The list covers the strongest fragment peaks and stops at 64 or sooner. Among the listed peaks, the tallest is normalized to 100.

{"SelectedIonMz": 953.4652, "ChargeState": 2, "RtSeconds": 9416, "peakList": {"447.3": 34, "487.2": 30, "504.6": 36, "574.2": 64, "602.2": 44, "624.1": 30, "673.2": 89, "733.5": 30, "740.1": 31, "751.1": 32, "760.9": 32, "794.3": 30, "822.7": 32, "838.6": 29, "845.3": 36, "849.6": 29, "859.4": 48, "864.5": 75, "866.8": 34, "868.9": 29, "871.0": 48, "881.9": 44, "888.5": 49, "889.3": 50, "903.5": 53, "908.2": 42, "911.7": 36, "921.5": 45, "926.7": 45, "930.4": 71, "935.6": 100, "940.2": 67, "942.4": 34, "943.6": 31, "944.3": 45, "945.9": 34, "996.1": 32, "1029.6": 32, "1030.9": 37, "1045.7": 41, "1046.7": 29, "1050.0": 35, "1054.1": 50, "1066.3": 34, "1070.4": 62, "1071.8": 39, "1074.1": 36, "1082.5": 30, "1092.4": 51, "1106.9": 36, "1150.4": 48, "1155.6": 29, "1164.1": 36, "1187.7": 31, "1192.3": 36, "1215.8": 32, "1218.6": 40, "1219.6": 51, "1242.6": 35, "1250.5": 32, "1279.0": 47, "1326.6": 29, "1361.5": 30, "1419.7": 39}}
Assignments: 487.2 [y4], 574.2 [y5 +S], 930.4 [y8 +NEL], 1029.6 [y9 +V], 1215.8 [y11 +SV], 1219.6 [b11], 1419.7 [b13 +LS], 673.2 [b6-H2O], 944.3 [p-H2O++]
Putative IDs: {"(ac)-METATDSVVNELSAQLR": "90%"}
Precursor error: +0.5 ppm; Intensity explained: 17%; Protein match: Ribosome production factor 2 homolog (PAPYR_3251, A0ABQ8UQP0); Position in protein: 1-17; Measured neutral mass: 1904.916 Da

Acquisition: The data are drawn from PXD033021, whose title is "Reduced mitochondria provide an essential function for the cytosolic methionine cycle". Species of origin: Paratrimastix pyriformis. Sample details: material: cells; tmt channels: differential centrifugation subcellular fractions (LOPIT). The proteins underwent trypsin digestion. MS instrument: Orbitrap Fusion | fragmentation: CID. MS2 resolution: low (0.5 m/z tolerance).